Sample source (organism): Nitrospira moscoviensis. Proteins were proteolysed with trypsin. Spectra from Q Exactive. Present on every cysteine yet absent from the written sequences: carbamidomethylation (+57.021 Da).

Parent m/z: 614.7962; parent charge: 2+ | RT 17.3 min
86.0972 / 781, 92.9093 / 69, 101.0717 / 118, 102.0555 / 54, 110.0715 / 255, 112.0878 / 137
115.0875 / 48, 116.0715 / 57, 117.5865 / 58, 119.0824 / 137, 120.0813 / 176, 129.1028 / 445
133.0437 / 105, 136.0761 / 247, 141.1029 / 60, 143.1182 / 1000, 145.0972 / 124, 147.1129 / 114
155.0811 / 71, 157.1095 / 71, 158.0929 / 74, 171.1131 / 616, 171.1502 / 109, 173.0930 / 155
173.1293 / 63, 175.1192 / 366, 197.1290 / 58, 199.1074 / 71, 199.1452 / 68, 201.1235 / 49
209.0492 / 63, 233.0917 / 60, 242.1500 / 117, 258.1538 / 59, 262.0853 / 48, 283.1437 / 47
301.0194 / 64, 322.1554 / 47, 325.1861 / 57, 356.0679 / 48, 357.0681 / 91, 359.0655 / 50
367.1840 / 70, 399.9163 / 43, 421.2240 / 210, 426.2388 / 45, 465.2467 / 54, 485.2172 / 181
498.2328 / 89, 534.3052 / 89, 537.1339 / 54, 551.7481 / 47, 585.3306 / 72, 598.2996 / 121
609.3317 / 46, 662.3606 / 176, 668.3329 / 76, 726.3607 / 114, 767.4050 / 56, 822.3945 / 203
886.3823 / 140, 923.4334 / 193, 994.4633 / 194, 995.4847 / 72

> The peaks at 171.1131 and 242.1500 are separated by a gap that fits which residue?
The peaks are 71.0369 apart, matching alanine (A) with residue mass 71.0371.

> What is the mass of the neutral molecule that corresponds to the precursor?
Result 1227.578 Da; calc: (m/z − 1.00728) × 2.

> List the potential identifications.
GIATCQLYM[+15.9949]R (prob. 0.99)

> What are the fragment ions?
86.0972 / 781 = imm L/I, 92.9093 / 69 = unknown, 101.0717 / 118 = imm Q, 102.0555 / 54 = unknown, 110.0715 / 255 = unknown, 112.0878 / 137 = imm R-NH3
115.0875 / 48 = unknown, 116.0715 / 57 = unknown, 117.5865 / 58 = unknown, 119.0824 / 137 = unknown, 120.0813 / 176 = unknown, 129.1028 / 445 = unknown
133.0437 / 105 = imm C(cam), 136.0761 / 247 = imm Y, 141.1029 / 60 = unknown, 143.1182 / 1000 = a2, 145.0972 / 124 = int AT-CO, 147.1129 / 114 = unknown
155.0811 / 71 = int AT-H2O, 157.1095 / 71 = y1-H2O, 158.0929 / 74 = y1-NH3, 171.1131 / 616 = b2, 171.1502 / 109 = unknown, 173.0930 / 155 = int AT
173.1293 / 63 = unknown, 175.1192 / 366 = y1, 197.1290 / 58 = unknown, 199.1074 / 71 = unknown, 199.1452 / 68 = unknown, 201.1235 / 49 = unknown
209.0492 / 63 = unknown, 233.0917 / 60 = unknown, 242.1500 / 117 = b3, 258.1538 / 59 = y2-CH4SO, 262.0853 / 48 = int TC, 283.1437 / 47 = unknown
301.0194 / 64 = unknown, 322.1554 / 47 = y2, 325.1861 / 57 = b4-H2O, 356.0679 / 48 = unknown, 357.0681 / 91 = unknown, 359.0655 / 50 = unknown
367.1840 / 70 = unknown, 399.9163 / 43 = unknown, 421.2240 / 210 = unknown, 426.2388 / 45 = unknown, 465.2467 / 54 = unknown, 485.2172 / 181 = y3
498.2328 / 89 = unknown, 534.3052 / 89 = y4-CH4SO, 537.1339 / 54 = unknown, 551.7481 / 47 = unknown, 585.3306 / 72 = unknown, 598.2996 / 121 = y4
609.3317 / 46 = unknown, 662.3606 / 176 = y5-CH4SO, 668.3329 / 76 = unknown, 726.3607 / 114 = y5, 767.4050 / 56 = unknown, 822.3945 / 203 = y6-CH4SO
886.3823 / 140 = unknown, 923.4334 / 193 = unknown, 994.4633 / 194 = unknown, 995.4847 / 72 = unknown

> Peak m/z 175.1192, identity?
m/z 175.1192 is identified as y1, representing the last residue (R), charge 1+.

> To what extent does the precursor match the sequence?
From the calculated m/z, 614.7943, an error of +3.1 ppm follows.